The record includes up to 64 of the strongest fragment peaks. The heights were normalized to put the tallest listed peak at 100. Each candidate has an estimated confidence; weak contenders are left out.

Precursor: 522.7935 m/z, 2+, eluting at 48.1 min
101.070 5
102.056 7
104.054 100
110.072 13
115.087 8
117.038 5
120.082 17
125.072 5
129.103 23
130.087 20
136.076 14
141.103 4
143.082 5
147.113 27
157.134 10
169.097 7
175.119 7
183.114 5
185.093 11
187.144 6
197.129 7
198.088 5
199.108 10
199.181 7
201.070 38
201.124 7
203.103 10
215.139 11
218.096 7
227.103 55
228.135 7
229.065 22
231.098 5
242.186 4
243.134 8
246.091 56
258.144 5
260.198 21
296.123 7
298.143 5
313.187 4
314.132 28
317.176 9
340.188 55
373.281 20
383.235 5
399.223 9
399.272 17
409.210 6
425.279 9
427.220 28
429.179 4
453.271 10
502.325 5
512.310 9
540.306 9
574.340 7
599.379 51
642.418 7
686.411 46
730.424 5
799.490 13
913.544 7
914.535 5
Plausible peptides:
- MNISPELLK, probability 0.99
Theoretical neutral mass: 1043.5685 Da
Precursor mass error: +3.8 ppm
Matched intensity: 66%
Bond coverage: 8 of 8
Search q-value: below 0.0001
From protein: Aminopeptidase (HMPREF9195_01601, A0AA87NSB9)
Measured neutral mass: 1043.572 Da
Residues the ladder does not order: none
Explained peaks:
104.054  immonium M
246.091  b2
227.103  PE internal
340.188  PEL internal
599.379  y5
686.411  y6
427.220  ISPE internal
147.113  y1
129.103  y1-H2O
229.065  b2-NH3
260.198  y2
130.087  y1-NH3
373.281  y3
799.490  y7
185.093  SP internal
215.139  EL-CO internal
199.108  PE-CO internal
453.271  PELL internal
243.134  EL internal
102.056  immonium E
201.124  IS internal
913.544  y8
218.096  a2
228.135  NI internal
183.114  IS-H2O internal
502.325  y4
429.179  b4-NH3
242.186  y2-H2O

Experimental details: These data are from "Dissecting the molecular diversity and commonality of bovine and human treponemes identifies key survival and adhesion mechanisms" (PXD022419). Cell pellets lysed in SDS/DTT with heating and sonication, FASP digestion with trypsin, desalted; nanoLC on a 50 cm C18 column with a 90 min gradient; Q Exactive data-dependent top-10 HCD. The sample: material: cell pellet. The peptides come from proteins digested with trypsin. Note that the instrument was Q Exactive.